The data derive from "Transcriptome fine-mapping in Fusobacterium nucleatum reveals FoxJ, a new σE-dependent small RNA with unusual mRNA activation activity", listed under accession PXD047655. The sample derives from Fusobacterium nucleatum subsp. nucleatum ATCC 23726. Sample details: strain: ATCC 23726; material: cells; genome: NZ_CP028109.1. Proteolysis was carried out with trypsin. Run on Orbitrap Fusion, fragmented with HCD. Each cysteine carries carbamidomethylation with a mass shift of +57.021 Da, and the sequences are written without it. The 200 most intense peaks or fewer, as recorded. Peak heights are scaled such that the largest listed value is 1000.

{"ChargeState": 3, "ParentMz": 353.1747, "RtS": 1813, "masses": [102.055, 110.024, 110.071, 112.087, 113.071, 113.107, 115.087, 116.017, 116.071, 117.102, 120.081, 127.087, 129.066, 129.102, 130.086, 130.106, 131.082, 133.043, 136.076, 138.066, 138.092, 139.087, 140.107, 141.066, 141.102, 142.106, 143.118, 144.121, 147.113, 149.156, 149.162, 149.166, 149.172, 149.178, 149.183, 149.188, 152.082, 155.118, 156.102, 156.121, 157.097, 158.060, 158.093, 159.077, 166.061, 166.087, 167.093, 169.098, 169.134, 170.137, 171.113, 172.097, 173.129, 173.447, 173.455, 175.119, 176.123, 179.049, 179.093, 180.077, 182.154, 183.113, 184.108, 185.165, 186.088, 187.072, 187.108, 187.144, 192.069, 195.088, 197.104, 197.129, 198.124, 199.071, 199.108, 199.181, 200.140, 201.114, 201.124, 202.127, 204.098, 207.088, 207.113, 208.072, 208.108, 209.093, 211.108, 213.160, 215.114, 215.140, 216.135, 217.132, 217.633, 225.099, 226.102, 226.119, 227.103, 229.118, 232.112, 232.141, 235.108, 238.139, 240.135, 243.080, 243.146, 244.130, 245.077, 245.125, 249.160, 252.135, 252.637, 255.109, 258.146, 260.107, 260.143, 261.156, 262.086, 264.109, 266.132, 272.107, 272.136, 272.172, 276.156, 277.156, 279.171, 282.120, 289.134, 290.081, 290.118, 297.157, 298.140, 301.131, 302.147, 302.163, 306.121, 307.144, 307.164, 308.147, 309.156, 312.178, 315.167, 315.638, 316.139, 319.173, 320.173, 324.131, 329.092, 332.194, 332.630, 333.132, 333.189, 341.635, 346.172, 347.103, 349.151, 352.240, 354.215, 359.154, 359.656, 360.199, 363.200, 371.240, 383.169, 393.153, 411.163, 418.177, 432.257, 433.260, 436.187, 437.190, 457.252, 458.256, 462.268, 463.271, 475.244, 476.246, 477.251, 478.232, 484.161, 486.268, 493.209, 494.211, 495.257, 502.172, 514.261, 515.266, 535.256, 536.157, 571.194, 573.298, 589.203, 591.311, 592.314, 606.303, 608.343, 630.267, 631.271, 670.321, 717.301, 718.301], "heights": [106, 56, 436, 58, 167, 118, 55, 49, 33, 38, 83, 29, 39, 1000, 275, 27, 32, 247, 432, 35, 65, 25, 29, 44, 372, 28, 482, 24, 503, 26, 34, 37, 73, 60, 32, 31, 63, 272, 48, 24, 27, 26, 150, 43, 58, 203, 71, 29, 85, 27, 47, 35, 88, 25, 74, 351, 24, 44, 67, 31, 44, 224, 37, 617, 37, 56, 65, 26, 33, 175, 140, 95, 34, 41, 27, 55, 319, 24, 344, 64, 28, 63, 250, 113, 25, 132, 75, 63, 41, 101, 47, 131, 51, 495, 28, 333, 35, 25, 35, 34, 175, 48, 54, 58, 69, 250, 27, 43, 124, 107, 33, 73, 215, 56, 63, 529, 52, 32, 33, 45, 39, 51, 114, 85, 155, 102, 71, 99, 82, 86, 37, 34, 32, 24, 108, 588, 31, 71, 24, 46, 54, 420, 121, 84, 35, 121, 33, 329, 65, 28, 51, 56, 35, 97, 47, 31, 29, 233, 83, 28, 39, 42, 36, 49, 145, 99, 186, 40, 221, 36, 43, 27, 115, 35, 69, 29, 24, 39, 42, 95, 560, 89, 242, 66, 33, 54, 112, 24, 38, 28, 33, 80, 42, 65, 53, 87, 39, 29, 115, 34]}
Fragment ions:
102.055	E immonium
110.071	H immonium
129.102	y1-H2O
130.086	y1-NH3
130.106	y1-H2O isotope
133.043	C(cam) immonium
147.113	y1
200.140	a2
211.108	b2-NH3
264.109	internal SHG-H2O
282.120	internal SHG
289.134	y2-H2O
290.118	y2-NH3
306.121	internal HGE-H2O
307.144	y2
308.147	y2 isotope
315.638	y5++
316.139	y5++ isotope
324.131	internal HGE
329.092	internal GEC-H2O
347.103	internal GEC
359.154	y6++
359.656	y6++ isotope
411.163	internal SHGE
418.177	y3-H2O
436.187	y3
437.190	y3 isotope
484.161	internal HGEC
493.209	y4
494.211	y4 isotope
630.267	y5
631.271	y5 isotope
717.301	y6
718.301	y6 isotope
Assignment: NLISHGECK - 0.99
Theoretical neutral mass: 1056.5022 Da
Matched intensity: 32%
Cleavages seen: 6 of 8
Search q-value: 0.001